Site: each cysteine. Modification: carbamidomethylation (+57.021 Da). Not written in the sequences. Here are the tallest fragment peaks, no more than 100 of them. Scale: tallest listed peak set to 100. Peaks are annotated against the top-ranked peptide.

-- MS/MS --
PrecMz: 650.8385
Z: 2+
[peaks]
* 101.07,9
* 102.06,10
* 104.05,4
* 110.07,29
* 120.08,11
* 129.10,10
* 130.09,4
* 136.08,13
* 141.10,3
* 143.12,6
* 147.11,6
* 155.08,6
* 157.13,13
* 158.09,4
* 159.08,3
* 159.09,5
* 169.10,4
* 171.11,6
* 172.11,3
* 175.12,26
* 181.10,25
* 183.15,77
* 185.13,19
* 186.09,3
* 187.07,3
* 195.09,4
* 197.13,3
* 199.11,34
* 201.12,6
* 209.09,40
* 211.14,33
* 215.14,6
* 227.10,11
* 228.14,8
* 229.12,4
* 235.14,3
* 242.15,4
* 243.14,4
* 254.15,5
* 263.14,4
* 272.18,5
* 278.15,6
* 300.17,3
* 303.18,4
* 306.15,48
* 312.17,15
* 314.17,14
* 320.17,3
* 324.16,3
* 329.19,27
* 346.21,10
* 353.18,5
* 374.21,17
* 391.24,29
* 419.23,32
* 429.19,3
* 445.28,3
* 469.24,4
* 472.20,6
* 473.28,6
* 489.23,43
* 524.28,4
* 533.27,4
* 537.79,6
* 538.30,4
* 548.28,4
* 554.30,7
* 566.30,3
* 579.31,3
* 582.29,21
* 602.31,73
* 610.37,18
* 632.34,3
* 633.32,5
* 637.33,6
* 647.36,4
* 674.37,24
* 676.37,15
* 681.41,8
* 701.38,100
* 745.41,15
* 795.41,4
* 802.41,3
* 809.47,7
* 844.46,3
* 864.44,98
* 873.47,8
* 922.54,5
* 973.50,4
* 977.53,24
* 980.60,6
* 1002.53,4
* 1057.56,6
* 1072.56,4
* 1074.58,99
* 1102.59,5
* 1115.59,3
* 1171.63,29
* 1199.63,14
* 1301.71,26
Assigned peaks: y1 (175.12) | y3 (329.19) | y4 (489.23) | y5 (602.31) | y6 (701.38) | y7 (864.44) | y8 (977.53) | y9 (1074.58) | y9++ (537.79) | y10 (1171.63) | b2 (227.10) | b3 (324.16) | y1-NH3 (158.09) | y3-NH3 (312.17) | y4-NH3 (472.20) | y9-NH3 (1057.56) | b2-H2O (209.09) | b3-H2O (306.15) | b4-H2O (419.23) | b5-H2O (582.29) | a1 (102.06) | a2 (199.11) | int(PG) (155.08) | int(PL-CO) (183.15) | int(PL) (211.14) | int(YV-CO) (235.14) | int(YV) (263.14) | int(PLY) (374.21) | int(PLYV) (473.28) | immonium Y (136.08)
Candidate peptides: {"EPPLYVICPGR": "confident, 99%"}
Calculated monoisotopic mass: 1299.6645 Da; Error: -1.6 ppm; Backbone bonds with an ion: 9 of 10; Source protein: Phenylalanine--tRNA ligase alpha subunit (pheS, A0ABY3ZAG5); Position in protein: 207-217; Observed mass: 1299.662 Da

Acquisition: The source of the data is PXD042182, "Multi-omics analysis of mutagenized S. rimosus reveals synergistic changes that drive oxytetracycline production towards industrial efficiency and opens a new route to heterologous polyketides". The sample was obtained from Streptomyces rimosus subsp. rimosus. Recorded for this sample: material: cells. The proteins underwent trypsin digestion. Acquisition instrument: Q Exactive HF. Multiply charged fragments may be listed at their singly charged m/z, since the data were charge-deconvoluted.